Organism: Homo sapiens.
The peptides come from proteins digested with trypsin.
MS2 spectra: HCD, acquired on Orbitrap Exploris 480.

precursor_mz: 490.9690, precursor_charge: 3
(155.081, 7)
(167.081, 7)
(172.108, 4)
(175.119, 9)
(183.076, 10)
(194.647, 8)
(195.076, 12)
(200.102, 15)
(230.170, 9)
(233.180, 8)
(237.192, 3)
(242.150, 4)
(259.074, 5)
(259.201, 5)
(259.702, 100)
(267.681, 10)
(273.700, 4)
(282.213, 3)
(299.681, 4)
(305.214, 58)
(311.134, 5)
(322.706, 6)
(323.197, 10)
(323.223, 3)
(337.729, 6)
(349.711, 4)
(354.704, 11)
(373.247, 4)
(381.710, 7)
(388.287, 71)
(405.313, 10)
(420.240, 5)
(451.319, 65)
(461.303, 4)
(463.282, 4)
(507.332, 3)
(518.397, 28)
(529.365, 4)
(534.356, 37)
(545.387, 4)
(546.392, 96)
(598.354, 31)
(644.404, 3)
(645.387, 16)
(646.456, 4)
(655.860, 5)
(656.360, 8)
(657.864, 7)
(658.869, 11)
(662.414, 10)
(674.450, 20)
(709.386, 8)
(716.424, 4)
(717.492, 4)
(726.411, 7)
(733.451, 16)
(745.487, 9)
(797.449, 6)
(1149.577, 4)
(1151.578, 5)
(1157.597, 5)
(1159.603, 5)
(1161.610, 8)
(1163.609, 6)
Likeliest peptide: K(tmtpro)LQAQM(ox)K(tmtpro) (leaning, 65%)
What each peak is: 267.681 [y2-CH4SO²⁺]; 273.700 [b2²⁺]; 299.681 [y2²⁺]; 305.214 [intact tag]; 337.729 [b3²⁺]; 373.247 [b4²⁺]; 405.313 [a1]; 451.319 [y1]; 518.397 [a2]; 529.365 [b2-NH3]; 534.356 [y2-CH4SO]; 546.392 [b2]; 598.354 [y2]; 646.456 [a3]; 662.414 [y3-CH4SO]; 674.450 [b3]; 709.386 [y3-NH3]; 717.492 [a4]; 726.411 [y3]; 733.451 [y4-CH4SO]; 745.487 [b4]; 797.449 [y4]